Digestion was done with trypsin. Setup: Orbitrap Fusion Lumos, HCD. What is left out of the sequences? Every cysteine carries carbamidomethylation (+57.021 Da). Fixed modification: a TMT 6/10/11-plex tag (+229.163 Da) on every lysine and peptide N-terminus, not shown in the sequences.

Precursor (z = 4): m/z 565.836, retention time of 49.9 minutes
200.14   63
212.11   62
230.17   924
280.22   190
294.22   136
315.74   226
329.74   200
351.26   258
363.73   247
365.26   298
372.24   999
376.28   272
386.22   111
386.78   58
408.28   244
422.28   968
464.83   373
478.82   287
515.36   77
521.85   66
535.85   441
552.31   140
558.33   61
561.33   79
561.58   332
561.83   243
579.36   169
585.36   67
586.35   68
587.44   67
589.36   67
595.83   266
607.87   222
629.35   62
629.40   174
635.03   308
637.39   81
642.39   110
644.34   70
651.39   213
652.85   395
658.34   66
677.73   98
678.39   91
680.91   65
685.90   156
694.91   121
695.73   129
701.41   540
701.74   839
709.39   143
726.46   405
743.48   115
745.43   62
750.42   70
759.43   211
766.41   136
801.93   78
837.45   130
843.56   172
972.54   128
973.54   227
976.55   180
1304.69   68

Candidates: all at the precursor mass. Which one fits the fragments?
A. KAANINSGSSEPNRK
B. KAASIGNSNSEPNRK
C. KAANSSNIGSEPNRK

A

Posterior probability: 0.99
Peak assignments: int PN 212.11 | whole tag 230.17 | b1^2 294.22 | b2^2 329.74 | y4-NH3^2 363.73 | b3^2 365.26 | y4^2 372.24 | y1 376.28 | b4^2 422.28 | b5^2 478.82 | y2-NH3 515.36 | b6^2 535.85 | y8^2 552.31 | parent-H2O^4 561.33 | parent-NH3^4 561.58 | parent-NH3^4 iso1 561.83 | b7^2 579.36 | b1 587.44 | y9^2 595.83 | b8^2 607.87 | y3-NH3 629.40 | b9-H2O^2 642.39 | y10-NH3^2 644.34 | b9^2 651.39 | y10^2 652.85 | b10-H2O^2 685.90 | b10^2 694.91 | y11^2 709.39 | y4-NH3 726.46 | y4 743.48 | b11-H2O^2 750.42 | b11^2 759.43 | y12^2 766.41 | y13^2 801.93 | y14^2 837.45 | b4 843.56 | y10 1304.69